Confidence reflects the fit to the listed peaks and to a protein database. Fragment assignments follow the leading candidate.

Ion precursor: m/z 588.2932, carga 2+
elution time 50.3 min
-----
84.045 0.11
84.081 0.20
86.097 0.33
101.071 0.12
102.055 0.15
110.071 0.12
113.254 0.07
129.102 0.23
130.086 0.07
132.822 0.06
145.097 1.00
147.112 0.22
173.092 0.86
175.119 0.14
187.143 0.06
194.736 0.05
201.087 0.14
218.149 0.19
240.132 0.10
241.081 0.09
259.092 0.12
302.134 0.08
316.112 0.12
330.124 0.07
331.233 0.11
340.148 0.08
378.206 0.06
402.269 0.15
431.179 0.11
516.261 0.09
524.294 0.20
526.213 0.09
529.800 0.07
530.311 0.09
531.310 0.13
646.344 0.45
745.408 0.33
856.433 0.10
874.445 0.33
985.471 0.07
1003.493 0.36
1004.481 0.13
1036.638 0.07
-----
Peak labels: y1 +K at 147.112 | y2 +A at 218.149 | y3 +L at 331.233 | y4 +A at 402.269 | y5 +E at 531.310 | y6 +D at 646.344 | y7 +V at 745.408 | y8 +E at 874.445 | y9 +E at 1003.493 | b2 +TA at 173.092 | b3 +E at 302.134 | b4 +E at 431.179 | y1-H2O at 129.102 | y1-NH3 at 130.086 | y8-H2O at 856.433 | y9-H2O at 985.471 | a2 at 145.097 | int AE at 201.087 | int EE-H2O at 241.081 | int EE at 259.092 | int DEA at 316.112 | Imm-E-H2O at 84.045 | Imm-K-NH3 at 84.081 | Imm-L/I at 86.097 | Imm-E at 102.055
Top candidate: TAEEVDEALAK (99%)
PTMs: none
Chemical formula: C49H82N12O21
Monoisotopic mass: 1174.5717 Da
Precursor mass error: +0.1 ppm
Share of listed intensity explained: 78%
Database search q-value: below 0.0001
From protein: YqiW (BATR1942_10305, A0ABN3ZBV6)
Position in protein: 30-40
Neutral mass: 1174.572 Da
Residues the ladder does not order: T1-A2

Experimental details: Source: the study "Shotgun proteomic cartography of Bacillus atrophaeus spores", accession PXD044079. The sample analysed here came from Bacillus atrophaeus ATCC 9372. The sample: strain: ATCC 9372; material: spores; extract: SDS-PAGE single band, trypsin digest. Proteolytic enzyme: trypsin. Instrument used: Q Exactive HF.